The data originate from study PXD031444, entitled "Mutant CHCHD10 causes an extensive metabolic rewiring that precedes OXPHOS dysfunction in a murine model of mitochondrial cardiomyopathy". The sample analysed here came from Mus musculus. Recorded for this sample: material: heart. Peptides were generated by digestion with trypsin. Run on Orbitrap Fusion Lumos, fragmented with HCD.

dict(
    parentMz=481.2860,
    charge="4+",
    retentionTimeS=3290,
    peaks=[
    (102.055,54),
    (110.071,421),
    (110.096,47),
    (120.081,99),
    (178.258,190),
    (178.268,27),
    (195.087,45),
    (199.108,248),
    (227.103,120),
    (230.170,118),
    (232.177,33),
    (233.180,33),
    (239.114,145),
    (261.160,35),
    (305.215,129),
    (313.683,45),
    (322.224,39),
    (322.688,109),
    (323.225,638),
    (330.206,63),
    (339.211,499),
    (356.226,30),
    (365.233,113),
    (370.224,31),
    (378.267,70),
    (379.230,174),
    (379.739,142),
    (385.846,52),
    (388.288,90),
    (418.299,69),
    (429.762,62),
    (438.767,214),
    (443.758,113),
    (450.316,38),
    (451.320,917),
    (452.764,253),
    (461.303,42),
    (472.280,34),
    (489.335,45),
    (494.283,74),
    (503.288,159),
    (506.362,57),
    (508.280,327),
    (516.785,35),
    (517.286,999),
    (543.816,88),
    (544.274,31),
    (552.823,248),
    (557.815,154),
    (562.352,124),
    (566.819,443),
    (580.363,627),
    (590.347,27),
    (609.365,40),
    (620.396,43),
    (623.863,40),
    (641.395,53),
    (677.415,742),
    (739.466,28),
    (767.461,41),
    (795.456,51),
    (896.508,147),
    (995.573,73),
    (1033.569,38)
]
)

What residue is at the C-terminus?
The residue is lysine (K).

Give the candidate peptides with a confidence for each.
[TMTpro]-HTTIFEVLPEK[TMTpro] (very high, 99%)

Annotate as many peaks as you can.
b6++ 517.286, y1+ 451.320, y3+ 677.415, y2+ 580.363, y3++ 339.211, b7++ 566.819, immonium H 110.071, b6-H2O++ 508.280, b5++ 452.764, internal PE-CO 199.108, b4++ 379.230, b7-H2O++ 557.815, tag ion 305.215, y2-H2O+ 562.352, internal PE 227.103, b5-H2O++ 443.758, b3++ 322.688, immonium F 120.081, y3-H2O++ 330.206, immonium E 102.055, b3-H2O++ 313.683, b6+ 1033.569, internal IF 261.160, b4-H2O++ 370.224

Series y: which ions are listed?
y1, y2 and y3.

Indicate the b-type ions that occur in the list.
b3, b4, b5, b6 and b7.

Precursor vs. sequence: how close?
Taking 481.2865 as the calculated m/z, the error equals -1.1 ppm.